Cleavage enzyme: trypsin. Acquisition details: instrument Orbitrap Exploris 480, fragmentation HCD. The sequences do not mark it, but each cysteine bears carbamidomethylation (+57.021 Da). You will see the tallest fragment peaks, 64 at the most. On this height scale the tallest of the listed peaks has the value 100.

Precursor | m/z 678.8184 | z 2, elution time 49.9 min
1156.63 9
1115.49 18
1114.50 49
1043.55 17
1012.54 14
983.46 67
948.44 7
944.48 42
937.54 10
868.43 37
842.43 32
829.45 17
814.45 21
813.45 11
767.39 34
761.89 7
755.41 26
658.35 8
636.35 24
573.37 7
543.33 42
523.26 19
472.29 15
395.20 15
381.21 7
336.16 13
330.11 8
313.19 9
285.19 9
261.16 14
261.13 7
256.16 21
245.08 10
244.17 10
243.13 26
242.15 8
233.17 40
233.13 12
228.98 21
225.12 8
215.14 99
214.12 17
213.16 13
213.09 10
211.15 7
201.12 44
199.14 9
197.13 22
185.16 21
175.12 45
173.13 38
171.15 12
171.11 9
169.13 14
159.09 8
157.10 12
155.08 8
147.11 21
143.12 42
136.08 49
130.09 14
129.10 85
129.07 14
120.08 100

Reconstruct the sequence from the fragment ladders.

The neutral mass of the precursor (m/z 678.8184, 2+) is 1355.622 Da.

y fragments, read from the C-terminus, starting with one water and one proton (19.018):
y1 175.12: +156.10 = R
y3 395.20: +220.08 = perhaps G + Y (order unknown)
y4 523.26: +128.06 = Q
y5 636.35: +113.09 = L/I
y6 767.39: +131.04 = M
y7 868.43: +101.04 = T
y8 983.46: +115.03 = D
y9 1114.50: +131.04 = M
Going from the last y ion to the whole peptide (MH+): 242.13 = perhaps E + L/I, or K + N (order unknown)

What the steps support is {242.13}MDTMLQ{220.08}R; they leave the rest open. L stands for leucine or isoleucine, which have the same mass.

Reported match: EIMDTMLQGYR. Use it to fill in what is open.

242.13 = EI (calculated 242.127)
220.08 = GY (calculated 220.085)
Whole peptide: calculated 1355.621 Da, measured 1355.622.

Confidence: 99%
Annotation: imm(Y) = 136.08, y1 = 175.12, a2 = 215.14, b2-H2O = 225.12, b2 = 243.13, y3 = 395.20, y4 = 523.26, y5 = 636.35, y6 = 767.39, y7 = 868.43, y8 = 983.46, y9 = 1114.50